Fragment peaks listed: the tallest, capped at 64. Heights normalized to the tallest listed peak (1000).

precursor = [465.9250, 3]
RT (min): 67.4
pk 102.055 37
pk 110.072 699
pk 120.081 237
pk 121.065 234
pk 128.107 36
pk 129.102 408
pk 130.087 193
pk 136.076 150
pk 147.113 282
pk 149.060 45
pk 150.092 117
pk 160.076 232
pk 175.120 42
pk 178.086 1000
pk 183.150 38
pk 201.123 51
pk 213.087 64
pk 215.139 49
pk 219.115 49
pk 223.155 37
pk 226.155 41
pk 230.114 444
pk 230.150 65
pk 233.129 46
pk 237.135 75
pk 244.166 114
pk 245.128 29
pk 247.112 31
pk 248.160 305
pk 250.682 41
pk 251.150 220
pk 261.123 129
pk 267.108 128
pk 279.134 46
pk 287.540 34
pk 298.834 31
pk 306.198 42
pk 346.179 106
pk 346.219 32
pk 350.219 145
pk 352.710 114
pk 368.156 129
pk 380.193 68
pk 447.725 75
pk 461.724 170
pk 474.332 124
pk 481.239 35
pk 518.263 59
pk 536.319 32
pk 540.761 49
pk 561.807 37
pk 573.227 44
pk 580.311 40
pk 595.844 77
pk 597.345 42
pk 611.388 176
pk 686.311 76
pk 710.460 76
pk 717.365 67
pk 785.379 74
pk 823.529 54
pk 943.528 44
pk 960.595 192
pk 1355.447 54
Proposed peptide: [Acetyl]-YTEHLVHLITK, 85%
Elemental formula: C65H102N16O18; Calculated monoisotopic mass: 1394.7558 Da; Share of listed intensity explained: 66%; Bonds covered: 9 of 10; Protein match: MIP05510p (CG12973, Q9VP43); Residues: 456-466; Organism: Drosophila melanogaster
Peaks accounted for:
E immonium: 102.06
H immonium: 110.07
y1-H2O: 129.10
y1-NH3: 130.09
Y immonium: 136.08
y1: 147.11
a1: 178.09
int(IT): 215.14
int(HL-CO): 223.16
y2-H2O: 230.15
int(VH): 237.14
y2: 248.16
int(HL): 251.15
int(EH): 267.11
a2: 279.13
y5++: 306.20
int(HLV): 350.22
int(TEH): 368.16
int(EHL): 380.19
b7++: 461.72
y4: 474.33
int(TEHL): 481.24
b8++: 518.26
y9-H2O++: 536.32
b4: 573.23
y10++: 595.84
y5: 611.39
b5: 686.31
y6: 710.46
b6: 785.38
y7: 823.53
y8: 960.60

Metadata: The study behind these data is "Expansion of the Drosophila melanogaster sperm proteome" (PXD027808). The sample originates from Drosophila melanogaster. Sample details: strain: w1118; material: sperm from seminal vesicles; time: 7 days old; medium: cornmeal medium. The proteins were cleaved with trypsin. Run on Q Exactive.